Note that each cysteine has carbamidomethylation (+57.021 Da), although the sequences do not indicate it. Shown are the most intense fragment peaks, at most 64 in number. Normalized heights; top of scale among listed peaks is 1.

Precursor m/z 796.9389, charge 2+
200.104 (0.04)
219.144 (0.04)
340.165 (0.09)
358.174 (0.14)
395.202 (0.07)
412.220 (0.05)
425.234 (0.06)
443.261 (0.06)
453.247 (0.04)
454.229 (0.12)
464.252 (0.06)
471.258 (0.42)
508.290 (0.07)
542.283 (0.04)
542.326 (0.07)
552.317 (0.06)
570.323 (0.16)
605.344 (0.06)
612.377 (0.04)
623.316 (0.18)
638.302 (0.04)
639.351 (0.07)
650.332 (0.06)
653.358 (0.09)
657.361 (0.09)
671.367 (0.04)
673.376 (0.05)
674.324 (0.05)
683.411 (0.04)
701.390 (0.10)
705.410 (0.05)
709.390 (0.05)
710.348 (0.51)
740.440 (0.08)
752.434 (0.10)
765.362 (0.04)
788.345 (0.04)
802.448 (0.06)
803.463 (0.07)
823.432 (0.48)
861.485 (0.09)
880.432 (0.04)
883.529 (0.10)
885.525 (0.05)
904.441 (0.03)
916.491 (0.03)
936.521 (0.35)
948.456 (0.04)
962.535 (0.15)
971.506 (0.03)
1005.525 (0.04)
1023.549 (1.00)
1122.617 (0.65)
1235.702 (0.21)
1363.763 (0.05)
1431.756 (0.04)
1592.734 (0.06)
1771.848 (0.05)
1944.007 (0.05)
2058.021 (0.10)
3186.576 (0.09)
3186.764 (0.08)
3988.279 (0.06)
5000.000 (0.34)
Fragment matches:
y3 +YGR	395.202
y4 +L	508.290
y5 +D	623.316
y6 +S	710.348
y7 +L	823.432
y7++	412.220
y8 +L	936.521
y9 +S	1023.549
y10 +V	1122.617
y11 +L	1235.702
y12 +Q	1363.763
b4	358.174
b5 +L	471.258
b6 +V	570.323
b7 +S	657.361
b9 +LL	883.529
y12-H2O++	673.376
y13-NH3++	709.390
b4-H2O	340.165
b5-H2O	453.247
b5-NH3	454.229
b6-H2O	552.317
b7-H2O	639.351
b8-H2O	752.434
a5	443.261
internal AQ	200.104
Best match: SAAQLVSLLSDLYGR
Estimated probability: 99%
Not ruled out: none
Mods: none
Elemental formula: C70H117N19O23
Theoretical neutral mass: 1591.8570 Da
Error: +3.9 ppm
Backbone bonds with an ion: 10 of 14

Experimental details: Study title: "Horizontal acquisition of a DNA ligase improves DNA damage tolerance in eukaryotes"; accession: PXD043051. The sample under study is from Adineta vaga. Sample conditions: material: whole animal soluble protein extract. The protein sample was treated with trypsin for digestion. The peptides were measured on timsTOF Pro.